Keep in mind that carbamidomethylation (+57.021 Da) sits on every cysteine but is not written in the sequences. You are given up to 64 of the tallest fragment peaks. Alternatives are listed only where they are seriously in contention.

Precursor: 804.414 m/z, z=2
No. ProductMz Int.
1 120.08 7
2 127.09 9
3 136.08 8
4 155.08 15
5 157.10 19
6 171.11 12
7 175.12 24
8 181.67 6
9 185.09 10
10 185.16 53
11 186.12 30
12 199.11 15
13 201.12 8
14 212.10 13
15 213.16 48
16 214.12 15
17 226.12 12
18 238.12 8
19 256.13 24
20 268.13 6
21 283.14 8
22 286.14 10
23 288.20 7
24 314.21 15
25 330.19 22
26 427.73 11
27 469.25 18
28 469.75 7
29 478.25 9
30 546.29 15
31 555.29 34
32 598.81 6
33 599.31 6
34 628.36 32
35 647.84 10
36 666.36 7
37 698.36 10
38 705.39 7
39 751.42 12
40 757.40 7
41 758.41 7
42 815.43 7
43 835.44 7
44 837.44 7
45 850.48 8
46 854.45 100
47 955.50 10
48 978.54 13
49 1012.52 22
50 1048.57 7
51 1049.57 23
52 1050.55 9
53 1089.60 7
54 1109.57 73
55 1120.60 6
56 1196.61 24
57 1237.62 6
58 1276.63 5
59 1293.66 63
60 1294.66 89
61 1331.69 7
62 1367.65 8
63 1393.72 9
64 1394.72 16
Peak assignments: {"175.12": "y1 +R", "751.42": "y6", "850.48": "y7 +V", "978.54": "y8 +Q", "1049.57": "y9 +A", "1120.60": "y10 +A", "1331.69": "y12 +PN", "666.36": "y12++", "120.08": "imm. F", "136.08": "imm. Y"}
Interpretation: FEPNAAQVYTQLAR 90%
Bond coverage: 7 of 13 | Neutral mass: 1606.813 Da | Order not fixed by the main ion series: F1-E2, P3-N4, Y9-A13
Looks chimeric with: IVTPSPGTPEGPWLR, 2+, precursor 803.93. Ions: b2 213.16, y2 288.20, b3 314.21, y5 628.36, y6 757.40, y7 854.45, y8 955.50, y9 1012.52, y10 1109.57, y11 1196.61, y12 1293.66

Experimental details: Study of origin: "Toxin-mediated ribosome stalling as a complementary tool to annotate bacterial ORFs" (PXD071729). organism=Mycobacterium tuberculosis H37Rv. Digestion enzyme: trypsin. Recorded on Orbitrap Eclipse.